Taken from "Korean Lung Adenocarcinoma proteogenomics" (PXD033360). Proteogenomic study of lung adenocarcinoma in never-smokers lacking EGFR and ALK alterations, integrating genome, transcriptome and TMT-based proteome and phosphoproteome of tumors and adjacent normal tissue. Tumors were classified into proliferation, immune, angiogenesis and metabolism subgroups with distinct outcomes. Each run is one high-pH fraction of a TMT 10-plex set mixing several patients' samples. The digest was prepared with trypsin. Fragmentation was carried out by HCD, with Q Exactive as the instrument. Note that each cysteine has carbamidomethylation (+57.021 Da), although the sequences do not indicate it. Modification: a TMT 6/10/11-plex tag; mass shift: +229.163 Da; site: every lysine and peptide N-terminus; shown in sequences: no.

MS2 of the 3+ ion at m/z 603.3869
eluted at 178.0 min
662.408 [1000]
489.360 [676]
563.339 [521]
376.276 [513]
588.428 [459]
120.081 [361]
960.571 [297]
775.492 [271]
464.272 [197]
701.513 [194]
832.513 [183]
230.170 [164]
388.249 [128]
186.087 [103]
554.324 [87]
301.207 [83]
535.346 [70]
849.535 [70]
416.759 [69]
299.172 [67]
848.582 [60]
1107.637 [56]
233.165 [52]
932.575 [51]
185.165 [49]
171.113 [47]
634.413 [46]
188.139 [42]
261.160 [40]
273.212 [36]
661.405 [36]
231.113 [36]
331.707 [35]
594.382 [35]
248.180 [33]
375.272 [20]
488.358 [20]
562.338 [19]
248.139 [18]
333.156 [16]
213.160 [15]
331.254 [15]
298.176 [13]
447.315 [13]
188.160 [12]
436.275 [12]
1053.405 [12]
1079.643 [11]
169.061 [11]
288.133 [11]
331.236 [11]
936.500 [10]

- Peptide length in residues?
  Residue count: 12.

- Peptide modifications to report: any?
  None.

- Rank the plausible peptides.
  AYVVLGQFLVLK
Certainty: 0.99
Alternative assignments: none in contention

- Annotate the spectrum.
  120.081 (imm. F), 171.113 (int. LG), 185.165 (int. VL-CO), 186.087 (int. GQ), 213.160 (int. VL), 230.170 (whole tag), 233.165 (int. FL-CO), 261.160 (int. FL), 273.212 (a(1)), 299.172 (int. LGQ), 301.207 (b(1)), 333.156 (int. GQF), 376.276 (y(1)), 436.275 (a(2)), 464.272 (b(2)), 489.360 (y(2)), 535.346 (a(3)), 563.339 (b(3)), 588.428 (y(3)), 634.413 (a(4)), 662.408 (b(4)), 701.513 (y(4)), 775.492 (b(5)), 832.513 (b(6)), 848.582 (y(5)), 932.575 (a(7)), 960.571 (b(7)), 1079.643 (a(8)), 1107.637 (b(8))

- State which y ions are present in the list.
  y1, y2, y3, y4 and y5.

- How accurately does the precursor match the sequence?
  The calculated value is m/z 603.3865, and the resulting error is +0.6 ppm.